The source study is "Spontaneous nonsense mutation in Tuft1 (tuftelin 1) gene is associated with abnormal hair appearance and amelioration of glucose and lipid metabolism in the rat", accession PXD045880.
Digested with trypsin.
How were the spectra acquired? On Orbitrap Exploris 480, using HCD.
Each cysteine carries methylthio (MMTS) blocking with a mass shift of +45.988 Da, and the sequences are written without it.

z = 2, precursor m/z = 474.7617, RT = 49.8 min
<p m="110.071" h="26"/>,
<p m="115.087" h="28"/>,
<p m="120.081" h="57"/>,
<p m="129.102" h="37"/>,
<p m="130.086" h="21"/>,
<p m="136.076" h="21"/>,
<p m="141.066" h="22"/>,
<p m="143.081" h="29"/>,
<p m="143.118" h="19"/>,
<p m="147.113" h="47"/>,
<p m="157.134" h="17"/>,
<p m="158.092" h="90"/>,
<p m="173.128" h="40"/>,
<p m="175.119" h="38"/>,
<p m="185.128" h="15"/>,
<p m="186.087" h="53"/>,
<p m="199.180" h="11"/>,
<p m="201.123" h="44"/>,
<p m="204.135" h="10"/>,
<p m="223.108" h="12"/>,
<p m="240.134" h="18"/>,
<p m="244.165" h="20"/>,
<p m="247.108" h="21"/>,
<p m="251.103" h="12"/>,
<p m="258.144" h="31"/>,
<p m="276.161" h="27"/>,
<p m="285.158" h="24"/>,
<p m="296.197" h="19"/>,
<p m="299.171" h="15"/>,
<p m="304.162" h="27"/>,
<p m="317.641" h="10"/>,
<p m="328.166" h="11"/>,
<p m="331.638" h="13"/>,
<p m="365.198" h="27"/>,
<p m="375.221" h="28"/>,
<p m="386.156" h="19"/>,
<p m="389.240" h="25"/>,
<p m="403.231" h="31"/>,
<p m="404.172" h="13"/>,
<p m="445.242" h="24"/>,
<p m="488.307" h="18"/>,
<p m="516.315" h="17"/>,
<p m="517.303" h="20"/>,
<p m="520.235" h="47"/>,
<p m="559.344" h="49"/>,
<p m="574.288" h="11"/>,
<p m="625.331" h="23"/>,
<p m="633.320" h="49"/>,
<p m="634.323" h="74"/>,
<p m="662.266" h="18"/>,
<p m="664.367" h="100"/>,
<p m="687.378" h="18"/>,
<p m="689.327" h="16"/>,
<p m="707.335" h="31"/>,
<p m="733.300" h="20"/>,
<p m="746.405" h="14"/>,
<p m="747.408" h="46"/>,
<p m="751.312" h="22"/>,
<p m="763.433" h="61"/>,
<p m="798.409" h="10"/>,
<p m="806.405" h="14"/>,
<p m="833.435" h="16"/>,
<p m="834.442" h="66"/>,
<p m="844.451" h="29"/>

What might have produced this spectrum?
NAVFQLEK (99%)

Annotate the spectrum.
147.11 [y_1] | 276.16 [y_2] | 389.24 [y_3] | 517.30 [y_4] | 664.37 [y_5] | 763.43 [y_6] | 186.09 [b_2] | 285.16 [b_3] | 129.10 [y_1-H2O] | 130.09 [y_1-NH3] | 258.14 [y_2-H2O] | 746.41 [y_6-NH3] | 158.09 [a_2] | 120.08 [F immonium]
Probable co-eluting peptide: EHHFEAIALVEK (3+, m/z 474.92): 375.22 [y_3] | 488.31 [y_4] | 559.34 [y_5] | 751.31 [b_6]